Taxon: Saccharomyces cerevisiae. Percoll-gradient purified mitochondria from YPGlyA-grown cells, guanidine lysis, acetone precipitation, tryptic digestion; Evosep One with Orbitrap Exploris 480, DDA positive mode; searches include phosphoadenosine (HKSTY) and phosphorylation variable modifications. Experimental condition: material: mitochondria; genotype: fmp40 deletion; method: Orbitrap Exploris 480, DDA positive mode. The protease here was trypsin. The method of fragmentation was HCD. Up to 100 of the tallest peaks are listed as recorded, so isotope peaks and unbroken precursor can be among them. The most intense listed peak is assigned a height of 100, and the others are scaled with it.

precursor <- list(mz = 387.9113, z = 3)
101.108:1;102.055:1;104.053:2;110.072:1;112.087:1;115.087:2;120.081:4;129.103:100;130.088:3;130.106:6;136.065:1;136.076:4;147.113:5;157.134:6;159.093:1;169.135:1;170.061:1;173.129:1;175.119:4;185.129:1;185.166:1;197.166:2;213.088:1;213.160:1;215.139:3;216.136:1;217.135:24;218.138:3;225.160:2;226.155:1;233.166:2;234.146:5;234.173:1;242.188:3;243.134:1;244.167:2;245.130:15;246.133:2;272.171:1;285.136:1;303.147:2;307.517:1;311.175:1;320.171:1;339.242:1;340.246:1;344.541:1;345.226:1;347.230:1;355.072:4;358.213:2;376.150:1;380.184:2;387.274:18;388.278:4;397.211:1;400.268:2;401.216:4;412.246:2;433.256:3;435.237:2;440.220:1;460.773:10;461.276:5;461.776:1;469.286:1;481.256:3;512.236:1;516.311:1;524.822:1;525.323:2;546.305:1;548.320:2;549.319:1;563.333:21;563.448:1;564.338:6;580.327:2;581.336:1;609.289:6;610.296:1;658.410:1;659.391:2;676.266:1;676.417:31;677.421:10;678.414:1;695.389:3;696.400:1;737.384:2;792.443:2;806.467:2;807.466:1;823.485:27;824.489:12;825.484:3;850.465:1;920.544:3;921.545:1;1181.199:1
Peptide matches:
1) LKPFIYRPK (prob. 0.99)
Elemental formula: C58H92N14O11; Calculated monoisotopic mass: 1160.7070 Da; Explained intensity: 63%; Backbone bonds with an ion: 8 of 8; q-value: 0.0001; Taxon: Saccharomyces cerevisiae; Order not shown by the fragments: none
Fragment assignments: 101.108 [immonium K], 112.087 [immonium R-NH3], 120.081 [immonium F], 129.103 [y1-H2O], 130.088 [y1-NH3], 130.106 [y1-H2O iso1], 136.076 [immonium Y], 147.113 [y1], 225.160 [b2-NH3], 226.155 [y2-H2O], 242.188 [b2], 244.167 [y2], 307.517 [y7^3], 339.242 [b3], 358.213 [internal PFI], 400.268 [y3], 412.246 [y6^2], 433.256 [internal IYR], 460.773 [y7^2], 461.276 [y7^2 iso1], 461.776 [y7^2 iso2], 469.286 [b4-NH3], 516.311 [y8-NH3^2], 524.822 [y8^2], 546.305 [y4-NH3], 563.333 [y4], 564.338 [y4 iso1], 580.327 [internal FIYR], 581.336 [internal FIYR iso1], 659.391 [y5-NH3], 676.417 [y5], 677.421 [y5 iso1], 806.467 [y6-NH3], 807.466 [y6-NH3 iso1], 823.485 [y6], 824.489 [y6 iso1], 920.544 [y7], 921.545 [y7 iso1]